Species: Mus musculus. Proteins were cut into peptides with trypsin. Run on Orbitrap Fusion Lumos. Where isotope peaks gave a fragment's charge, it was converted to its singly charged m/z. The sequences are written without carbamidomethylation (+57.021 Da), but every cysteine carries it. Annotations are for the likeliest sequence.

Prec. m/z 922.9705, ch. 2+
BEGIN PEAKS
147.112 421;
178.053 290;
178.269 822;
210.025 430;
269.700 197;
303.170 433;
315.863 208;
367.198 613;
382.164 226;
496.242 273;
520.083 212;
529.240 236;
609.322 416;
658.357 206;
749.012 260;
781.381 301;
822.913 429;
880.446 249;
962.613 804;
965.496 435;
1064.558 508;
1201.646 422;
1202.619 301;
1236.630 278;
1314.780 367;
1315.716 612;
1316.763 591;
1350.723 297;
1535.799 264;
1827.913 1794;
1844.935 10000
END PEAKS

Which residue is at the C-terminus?
K (lysine).

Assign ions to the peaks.
147.11 y1; 367.20 y3; 496.24 y4; 609.32 y5; 965.50 y8; 1064.56 y9; 822.91 y14^2+; 781.38 b7; 880.45 b8; 1236.63 b11; 1535.80 b14; 1844.94 precursor

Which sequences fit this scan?
- LSSELNHVQEVLEGYK (high)

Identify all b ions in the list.
b7, b8, b11 and b14.

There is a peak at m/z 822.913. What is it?
Identity of m/z 822.913: y14^2+ - the last 14 residues (SELNHVQEVLEGYK), charge 2+.